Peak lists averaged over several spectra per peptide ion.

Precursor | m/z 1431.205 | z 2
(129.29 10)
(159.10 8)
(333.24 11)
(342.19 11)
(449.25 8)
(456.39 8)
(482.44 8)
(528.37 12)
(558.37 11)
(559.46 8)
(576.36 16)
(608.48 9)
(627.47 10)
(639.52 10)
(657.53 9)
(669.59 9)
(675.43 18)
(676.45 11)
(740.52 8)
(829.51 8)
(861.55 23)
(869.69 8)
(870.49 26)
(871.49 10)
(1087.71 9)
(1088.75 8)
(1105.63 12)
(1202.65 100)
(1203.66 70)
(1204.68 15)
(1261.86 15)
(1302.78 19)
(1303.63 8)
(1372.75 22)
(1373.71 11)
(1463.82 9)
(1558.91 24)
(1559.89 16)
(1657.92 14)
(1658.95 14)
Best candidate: SATVNLATEM[Oxidation]AVVWAVPEDSVVQDWK, highly likely, 90%
Formula: C127H197N31O42S
Calculated monoisotopic mass: 2860.3953 Da
Bonds covered: 9 of 25
What each peak is:
m/z 333.24: y(2)
m/z 456.39: b(5)-NH3
m/z 558.37: a(6) or y(4)-H2O
m/z 576.36: y(4)
m/z 639.52: b(7)-H2O
m/z 657.53: b(7)
m/z 675.43: y(5)
m/z 740.52: b(8)-H2O
m/z 829.51: y(14)++
m/z 861.55: y(7)
m/z 869.69: b(9)-H2O
m/z 870.49: b(9)-NH3
m/z 871.49: b(9)-NH3 isotope
m/z 1087.71: b(11)-H2O or y(9)-H2O
m/z 1105.63: y(9) or b(11)
m/z 1202.65: y(10)
m/z 1203.66: y(10) isotope
m/z 1204.68: b(12)
m/z 1372.75: y(12)
m/z 1373.71: y(12) isotope
m/z 1558.91: y(13)
m/z 1559.89: y(13) isotope
m/z 1657.92: y(14)
m/z 1658.95: y(14) isotope

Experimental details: Sample origin: Zea mays. Fragmentation used: HCD. Expect fragment mass errors of up to 0.5 m/z.